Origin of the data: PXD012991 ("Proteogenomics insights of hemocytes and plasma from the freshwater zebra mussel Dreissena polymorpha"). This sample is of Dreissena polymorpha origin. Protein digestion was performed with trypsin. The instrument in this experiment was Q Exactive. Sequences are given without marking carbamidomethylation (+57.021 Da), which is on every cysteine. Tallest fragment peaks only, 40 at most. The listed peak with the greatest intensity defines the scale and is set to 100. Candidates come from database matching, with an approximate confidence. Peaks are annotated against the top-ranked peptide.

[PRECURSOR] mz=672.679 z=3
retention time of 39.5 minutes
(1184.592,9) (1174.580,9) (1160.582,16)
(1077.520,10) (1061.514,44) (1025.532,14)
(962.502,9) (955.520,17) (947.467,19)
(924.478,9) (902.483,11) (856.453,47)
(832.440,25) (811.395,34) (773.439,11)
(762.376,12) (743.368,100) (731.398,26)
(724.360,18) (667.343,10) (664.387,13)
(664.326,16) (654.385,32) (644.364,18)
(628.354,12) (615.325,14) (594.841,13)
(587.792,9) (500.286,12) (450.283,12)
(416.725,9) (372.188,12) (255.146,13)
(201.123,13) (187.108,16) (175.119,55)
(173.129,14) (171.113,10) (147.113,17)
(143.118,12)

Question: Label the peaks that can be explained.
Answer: 175.119 (y1 +R), 450.283 (y3 +FK), 644.364 (y5 +GH), 731.398 (y6 +S), 832.440 (y7 +T), 416.725 (y7^2), 947.467 (y8 +D), 1061.514 (y9 +N), 1160.582 (y10 +V), 500.286 (b4), 743.368 (b6 +QD), 372.188 (b6^2), 856.453 (b7 +I), 955.520 (b8 +V), 1184.592 (b10 +ND)

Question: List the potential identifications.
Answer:
#1 TRLEQDIVNDTSGHFKR (confidence 0.99)

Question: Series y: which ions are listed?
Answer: y1, y3, y5, y6, y7, y8, y9 and y10.

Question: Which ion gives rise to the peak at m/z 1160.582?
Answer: Ion y10 is the peak at m/z 1160.582: the last 10 residues (VNDTSGHFKR), charge 1+.